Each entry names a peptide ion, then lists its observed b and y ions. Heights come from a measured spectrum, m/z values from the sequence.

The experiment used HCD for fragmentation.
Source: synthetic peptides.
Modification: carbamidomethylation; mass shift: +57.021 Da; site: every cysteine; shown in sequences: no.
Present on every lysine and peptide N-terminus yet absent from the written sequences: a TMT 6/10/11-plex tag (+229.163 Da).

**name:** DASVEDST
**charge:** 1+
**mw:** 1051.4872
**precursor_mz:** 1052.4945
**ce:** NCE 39
mz:207.0975 int:1 (y2)
mz:345.1971 int:89 (b1)
mz:416.2343 int:52 (b2)
mz:503.2663 int:100 (b3)
mz:602.3347 int:22 (b4)
mz:731.3773 int:16 (b5)
mz:846.4042 int:28 (b6)
mz:933.4363 int:3 (b7)

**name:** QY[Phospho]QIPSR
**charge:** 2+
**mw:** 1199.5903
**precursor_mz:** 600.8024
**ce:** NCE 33
mz:175.1190 int:50 (y1)
mz:262.1510 int:6 (y2)
mz:358.2288 int:19 (b1)
mz:359.2037 int:99 (y3)
mz:472.2878 int:11 (y4)
mz:729.3170 int:46 (b3)
mz:842.4011 int:100 (b4)
mz:939.4539 int:3 (b5)
mz:1026.4858 int:18 (b6)

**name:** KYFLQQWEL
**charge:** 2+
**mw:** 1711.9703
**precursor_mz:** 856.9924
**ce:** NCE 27
mz:447.2238 int:4 (y3)
mz:505.8256 int:4 (b4(2+))
mz:569.8549 int:13 (b5(2+))
mz:575.2824 int:3 (y4)
mz:587.4281 int:5 (b1)
mz:633.8842 int:60 (b6(2+))
mz:703.3409 int:2 (y5)
mz:726.9238 int:53 (b7(2+))
mz:750.4915 int:2 (b2)
mz:791.4451 int:100 (b8(2+))
mz:897.5599 int:4 (b3)
mz:1010.6439 int:6 (b4)
mz:1138.7025 int:9 (b5)
mz:1266.7611 int:6 (b6)
mz:1452.8403 int:1 (b7)

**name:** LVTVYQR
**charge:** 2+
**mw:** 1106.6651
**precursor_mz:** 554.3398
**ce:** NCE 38
mz:175.1190 int:100 (y1)
mz:303.1775 int:8 (y2)
mz:343.2543 int:60 (b1)
mz:442.3227 int:40 (b2)
mz:466.2408 int:9 (y3)
mz:543.3704 int:87 (b3)
mz:565.3093 int:10 (y4)
mz:642.4388 int:85 (b4)
mz:666.3569 int:25 (y5)
mz:765.4254 int:40 (y6)
mz:805.5021 int:30 (b5)
mz:933.5607 int:13 (b6)

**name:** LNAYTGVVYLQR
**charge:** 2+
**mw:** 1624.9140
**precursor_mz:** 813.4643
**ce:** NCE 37
mz:175.1190 int:68 (y1)
mz:303.1775 int:10 (y2)
mz:343.2543 int:100 (b1)
mz:457.2972 int:40 (b2)
mz:528.3343 int:31 (b3)
mz:579.3250 int:12 (y4)
mz:678.3933 int:30 (y5)
mz:691.3976 int:23 (b4)
mz:792.4453 int:17 (b5)
mz:834.4832 int:21 (y7)
mz:849.4668 int:71 (b6)
mz:935.5309 int:27 (y8)
mz:948.5352 int:56 (b7)
mz:1047.6036 int:42 (b8)
mz:1098.5942 int:22 (y9)
mz:1169.6313 int:21 (y10)
mz:1210.6670 int:19 (b9)
mz:1283.6743 int:56 (y11)
mz:1323.7510 int:7 (b10)
mz:1451.8096 int:19 (b11)

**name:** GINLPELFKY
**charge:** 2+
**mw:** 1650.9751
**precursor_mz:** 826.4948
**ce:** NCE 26
mz:287.1917 int:6 (b1)
mz:400.2757 int:20 (b2)
mz:514.3187 int:23 (b3)
mz:539.3391 int:10 (y2)
mz:627.4027 int:71 (b4)
mz:686.4075 int:13 (y3)
mz:735.9579 int:53 (b9(2+))
mz:799.4915 int:14 (y4)
mz:853.4981 int:17 (b6)
mz:928.5341 int:5 (y5)
mz:966.5822 int:15 (b7)
mz:1025.5869 int:100 (y6)
mz:1113.6505 int:15 (b8)
mz:1138.6710 int:13 (y7)
mz:1252.7139 int:26 (y8)
mz:1365.7980 int:5 (y9)

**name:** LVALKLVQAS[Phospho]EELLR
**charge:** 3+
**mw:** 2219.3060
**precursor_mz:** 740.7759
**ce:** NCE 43
mz:175.1190 int:100 (y1)
mz:288.2030 int:13 (y2)
mz:343.2543 int:94 (b1)
mz:401.2871 int:32 (y3)
mz:442.3227 int:48 (b2)
mz:492.3545 int:78 (b5(2+))
mz:513.3598 int:47 (b3)
mz:530.3297 int:26 (y4)
mz:548.8965 int:61 (b6(2+))
mz:598.4308 int:54 (b7(2+))
mz:626.4438 int:24 (b4)
mz:659.3723 int:11 (y5)
mz:662.4600 int:38 (b8(2+))
mz:697.9786 int:12 (b9(2+))

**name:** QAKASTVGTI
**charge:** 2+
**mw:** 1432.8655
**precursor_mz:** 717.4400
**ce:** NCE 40
mz:132.1019 int:8 (y1)
mz:233.1496 int:11 (y2)
mz:290.1711 int:2 (y3)
mz:358.2288 int:36 (b1)
mz:472.8001 int:55 (b5(2+))
mz:523.3240 int:100 (b6(2+))
mz:572.8582 int:35 (b7(2+))
mz:601.3689 int:49 (b8(2+))
mz:651.8927 int:13 (b9(2+))
mz:786.5238 int:6 (b3)
mz:857.5609 int:3 (b4)
mz:944.5930 int:5 (b5)
mz:1005.6142 int:3 (y8)
mz:1045.6406 int:5 (b6)
mz:1076.6512 int:5 (y9)
mz:1144.7090 int:1 (b7)
mz:1201.7305 int:2 (b8)

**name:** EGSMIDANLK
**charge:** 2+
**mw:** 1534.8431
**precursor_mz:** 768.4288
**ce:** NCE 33
mz:359.2128 int:39 (b1)
mz:376.2757 int:60 (y1)
mz:416.2343 int:14 (b2)
mz:489.3598 int:28 (y2)
mz:503.2663 int:28 (b3)
mz:603.4027 int:20 (y3)
mz:634.3068 int:35 (b4)
mz:674.4398 int:94 (y4)
mz:747.3909 int:31 (b5)
mz:789.4668 int:37 (y5)
mz:862.4178 int:100 (b6)
mz:902.5508 int:21 (y6)
mz:933.4549 int:14 (b7)
mz:1033.5913 int:10 (y7)
mz:1047.4978 int:32 (b8)
mz:1120.6234 int:8 (y8)
mz:1160.5819 int:19 (b9)
mz:1177.6448 int:28 (y9)